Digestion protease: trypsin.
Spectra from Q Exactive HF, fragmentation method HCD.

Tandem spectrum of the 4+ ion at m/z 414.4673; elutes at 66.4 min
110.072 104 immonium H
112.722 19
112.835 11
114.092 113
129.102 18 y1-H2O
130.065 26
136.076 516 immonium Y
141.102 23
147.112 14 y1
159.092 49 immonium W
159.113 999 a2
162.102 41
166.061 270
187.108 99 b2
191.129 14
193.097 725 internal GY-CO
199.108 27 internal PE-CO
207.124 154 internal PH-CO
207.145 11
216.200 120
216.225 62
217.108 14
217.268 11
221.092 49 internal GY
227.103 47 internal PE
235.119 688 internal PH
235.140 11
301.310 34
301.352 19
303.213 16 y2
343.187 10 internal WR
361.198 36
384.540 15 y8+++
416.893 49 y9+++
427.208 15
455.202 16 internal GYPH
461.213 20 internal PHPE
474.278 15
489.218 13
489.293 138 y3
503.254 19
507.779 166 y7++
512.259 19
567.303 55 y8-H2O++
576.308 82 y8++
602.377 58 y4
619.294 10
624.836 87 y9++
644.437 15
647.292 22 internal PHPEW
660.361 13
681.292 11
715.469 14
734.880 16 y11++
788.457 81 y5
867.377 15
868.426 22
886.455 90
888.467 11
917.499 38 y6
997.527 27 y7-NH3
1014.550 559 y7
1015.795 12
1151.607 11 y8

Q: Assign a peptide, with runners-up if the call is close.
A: {"SVGYPHPEWIWRK": "almost certain, 99%"}

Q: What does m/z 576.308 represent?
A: The ion y8++ accounts for m/z 576.308: the last 8 residues (HPEWIWRK), charge 2+.